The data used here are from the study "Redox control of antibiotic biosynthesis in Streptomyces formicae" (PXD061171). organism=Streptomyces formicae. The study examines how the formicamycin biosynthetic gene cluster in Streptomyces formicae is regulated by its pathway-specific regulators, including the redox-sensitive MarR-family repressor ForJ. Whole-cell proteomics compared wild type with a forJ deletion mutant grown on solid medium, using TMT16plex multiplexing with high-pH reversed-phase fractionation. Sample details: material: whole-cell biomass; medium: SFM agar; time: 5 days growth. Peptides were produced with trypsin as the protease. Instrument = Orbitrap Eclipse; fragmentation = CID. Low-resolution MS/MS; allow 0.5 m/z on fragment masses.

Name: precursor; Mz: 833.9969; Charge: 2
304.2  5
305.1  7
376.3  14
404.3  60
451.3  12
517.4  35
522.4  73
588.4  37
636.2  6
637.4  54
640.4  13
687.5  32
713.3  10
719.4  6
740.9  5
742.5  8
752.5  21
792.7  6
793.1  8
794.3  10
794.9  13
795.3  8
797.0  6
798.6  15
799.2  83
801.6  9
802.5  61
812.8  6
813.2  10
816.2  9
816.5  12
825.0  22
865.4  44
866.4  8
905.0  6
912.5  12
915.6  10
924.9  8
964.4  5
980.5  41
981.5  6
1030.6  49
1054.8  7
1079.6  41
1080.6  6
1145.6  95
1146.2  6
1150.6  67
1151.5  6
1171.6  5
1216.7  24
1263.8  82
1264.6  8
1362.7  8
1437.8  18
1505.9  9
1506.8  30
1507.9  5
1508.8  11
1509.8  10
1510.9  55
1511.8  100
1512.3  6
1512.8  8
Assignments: 451.3 is y(1) +K[TMTpro], 522.4 is y(2) +A, 637.4 is y(3) +D, 752.5 is y(4) +D, 865.4 is y(5) +I, 980.5 is y(6) +D, 1079.6 is y(7) +V, 1150.6 is y(8) +A, 1263.8 is y(9) +I, 404.3 is b(1) +[TMTpro]-V, 517.4 is b(2) +I, 588.4 is b(3) +A, 687.5 is b(4) +V, 802.5 is b(5) +D, 915.6 is b(6) +I, 1030.6 is b(7) +D, 1145.6 is b(8) +D, 1216.7 is b(9) +A, 376.3 is a(1), 825.0 is precursor-H2O^2, 866.4 is y(5) iso1, 981.5 is y(6) iso1, 1080.6 is y(7) iso1, 1151.5 is y(8) iso1, 1264.6 is y(9) iso1
Best match: [TMTpro]-VIAVDIDDAK[TMTpro]
Confidence: near certain
Close rivals: none in contention
Molecular formula: C62[13C]14H129N13[15N]4O23
Monoisotopic mass: 1665.9798 Da
Matched intensity: 62%
Backbone bonds with an ion: 9 of 9
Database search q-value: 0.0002
Taxon: Streptomyces formicae
Residues the ladder does not order: none